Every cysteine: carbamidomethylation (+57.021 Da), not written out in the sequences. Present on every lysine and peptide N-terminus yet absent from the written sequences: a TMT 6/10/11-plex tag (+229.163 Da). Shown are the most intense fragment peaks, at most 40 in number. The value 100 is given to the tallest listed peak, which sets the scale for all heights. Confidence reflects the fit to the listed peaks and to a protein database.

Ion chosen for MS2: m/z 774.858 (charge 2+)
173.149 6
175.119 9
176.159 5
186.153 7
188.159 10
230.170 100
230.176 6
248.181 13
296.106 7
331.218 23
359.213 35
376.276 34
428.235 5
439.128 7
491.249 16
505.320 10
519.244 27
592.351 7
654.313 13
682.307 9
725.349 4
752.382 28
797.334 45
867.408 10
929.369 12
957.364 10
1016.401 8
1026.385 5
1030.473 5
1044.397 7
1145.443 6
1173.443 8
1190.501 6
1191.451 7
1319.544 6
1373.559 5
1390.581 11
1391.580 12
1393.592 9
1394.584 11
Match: ECYDCSEK - 99%
Chemical formula: C58[13C]8H103N13[15N]2O23S2; Monoisotopic mass: 1547.7002 Da; Intensity explained: 76%; Bonds covered: 7 of 7; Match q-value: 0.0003; Protein match: 1-phosphatidylinositol 3-phosphate 5-kinase (Pikfyve, A0A8I5YBG1); Order not shown by the fragments: none
Fragment ions:
230.170 cleaved tag
797.334 b4
359.213 b1
376.276 y1
752.382 y4
519.244 b2
331.218 a1
491.249 a2
654.313 a3
929.369 a5
957.364 b5
505.320 y2
867.408 y5
682.307 b3
1173.443 b7
1016.401 a6
1044.397 b6
592.351 y3
439.128 CYD internal
1190.501 y7
1145.443 a7
1030.473 y6
1026.385 b6-H2O

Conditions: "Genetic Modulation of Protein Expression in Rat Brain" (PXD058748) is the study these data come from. The sample is from Rattus norvegicus. The sample: material: whole brain. Enzyme used for proteolysis: trypsin. Fragmentation by HCD; spectra measured on Orbitrap Fusion.